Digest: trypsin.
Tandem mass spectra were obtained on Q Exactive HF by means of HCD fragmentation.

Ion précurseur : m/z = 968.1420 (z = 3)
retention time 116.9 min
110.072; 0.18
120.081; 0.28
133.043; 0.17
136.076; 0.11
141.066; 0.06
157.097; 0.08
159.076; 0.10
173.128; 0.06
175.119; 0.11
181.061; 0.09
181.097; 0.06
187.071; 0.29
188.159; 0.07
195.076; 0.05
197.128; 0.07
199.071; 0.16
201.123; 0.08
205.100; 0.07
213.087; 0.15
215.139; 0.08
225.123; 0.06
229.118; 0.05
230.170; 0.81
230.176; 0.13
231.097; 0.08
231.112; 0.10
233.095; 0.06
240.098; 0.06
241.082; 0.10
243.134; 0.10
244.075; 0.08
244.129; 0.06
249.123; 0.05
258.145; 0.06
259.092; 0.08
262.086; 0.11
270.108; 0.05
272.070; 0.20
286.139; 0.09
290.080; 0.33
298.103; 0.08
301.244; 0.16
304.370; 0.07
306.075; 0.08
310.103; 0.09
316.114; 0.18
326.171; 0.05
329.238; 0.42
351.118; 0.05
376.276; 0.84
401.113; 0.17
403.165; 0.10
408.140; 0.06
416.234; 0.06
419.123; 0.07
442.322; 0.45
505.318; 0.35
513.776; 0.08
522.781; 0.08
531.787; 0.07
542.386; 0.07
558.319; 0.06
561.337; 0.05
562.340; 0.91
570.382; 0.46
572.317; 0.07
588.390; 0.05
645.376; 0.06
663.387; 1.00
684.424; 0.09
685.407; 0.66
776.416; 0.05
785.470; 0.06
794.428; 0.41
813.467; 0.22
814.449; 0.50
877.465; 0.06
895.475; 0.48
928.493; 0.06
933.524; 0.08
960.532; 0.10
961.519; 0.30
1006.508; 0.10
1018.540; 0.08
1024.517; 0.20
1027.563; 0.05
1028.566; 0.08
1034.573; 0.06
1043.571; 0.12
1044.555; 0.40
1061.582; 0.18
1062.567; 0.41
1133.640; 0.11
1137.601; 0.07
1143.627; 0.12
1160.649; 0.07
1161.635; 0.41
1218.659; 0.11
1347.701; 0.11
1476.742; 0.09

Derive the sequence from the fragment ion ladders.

The precursor at m/z 968.1420 with charge 3+ has a neutral mass of 2901.404 Da.

y series, read from the C-terminus, starting from water plus a proton (19.018):
y1 376.276: +357.258 = K(+229.16)
y2 505.318: +129.042 = E
y3 562.340: +57.022 = G
y4 663.387: +101.047 = T
y5 794.428: +131.041 = M
y6 895.475: +101.047 = T
y7 1024.517: +129.042 = E
y8 1137.601: +113.084 = L/I
Subtracting the last y ion from MH+: 1764.81 = a stretch that the mass alone does not identify

b ions in order from the N-terminus, measured from a proton (1.007):
b1 329.238: +328.231 = V with the terminal +229.16
b2 442.322: +113.084 = L/I
b3 570.382: +128.060 = Q
b4 685.407: +115.025 = a mass that would fit D
b5 814.449: +129.042 = E
b6 961.519: +147.070 = F
b7 1062.567: +101.048 = T
b8 1161.635: +99.068 = V
b9 1218.659: +57.024 = G
b10 1347.701: +129.042 = E
b11 1476.742: +129.041 = E

Given the precursor mass, the b ion at 1476.742 and the y ion at 1137.601 break bonds that are 289.08 apart: a mass that would fit C(+57.02) + E

Result: [TMT6plex]-VLQ{115.025}EFTVGEE{289.08}LETMTGEK[TMT6plex], incomplete where a mass is shown. Mass does not tell L from I, so L stands for either.

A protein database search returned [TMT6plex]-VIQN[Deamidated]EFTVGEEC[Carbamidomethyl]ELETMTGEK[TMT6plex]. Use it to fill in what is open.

N[Deamidated] weighs 115.027, for the gap of 115.025.
C[Carbamidomethyl]E weighs 289.073, for the gap of 289.08.
Whole peptide: calculated 2901.403 Da, measured 2901.404.

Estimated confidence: firm
Peak labels: 120.08 [imm. F] | 133.04 [imm. C(cam)] | 141.07 [internal-TG-18] | 157.10 [internal-VG] | 159.08 [internal-TG] | 173.13 [internal-TV-28] | 187.07 [internal-GE] | 201.12 [internal-TV] | 205.10 [internal-TM-28] | 213.09 [internal-ET-18] | 215.14 [internal-EL-28] | 225.12 [internal-EL-18] | 230.17 [intact tag] | 231.10 [internal-ET] | 231.11 [internal-FT-18] | 233.10 [internal-TM] | 241.08 [internal-EE-18] | 243.13 [internal-EL] | 249.12 [internal-FT] | 258.15 [internal-TVG] | 259.09 [internal-EE] | 262.09 [internal-EC[Carbamidomethyl]-28] | 272.07 [internal-EC[Carbamidomethyl]-18] | 286.14 [internal-VGE] | 290.08 [internal-EC[Carbamidomethyl]] | 298.10 [internal-GEE-18] | 301.24 [a1] | 316.11 [internal-GEE] | 329.24 [b1] | 376.28 [y1] | 401.11 [internal-EEC[Carbamidomethyl]-18] | 403.17 [internal-C[Carbamidomethyl]EL] | 419.12 [internal-EEC[Carbamidomethyl]] | 442.32 [b2] | 505.32 [y2] | 542.39 [a3] | 562.34 [y3] | 570.38 [b3] | 645.38 [y4-18] | 663.39 [y4] | 685.41 [b4] | 776.42 [y5-18] | 794.43 [y5] | 814.45 [b5] | 877.47 [y6-18] | 895.48 [y6] | 933.52 [a6] | 961.52 [b6] | 1006.51 [y7-18] | 1024.52 [y7] | 1034.57 [a7] | 1044.56 [b7-18] | 1062.57 [b7] | 1133.64 [a8] | 1137.60 [y8] | 1143.63 [b8-18] | 1161.64 [b8] | 1218.66 [b9] | 1347.70 [b10] | 1476.74 [b11]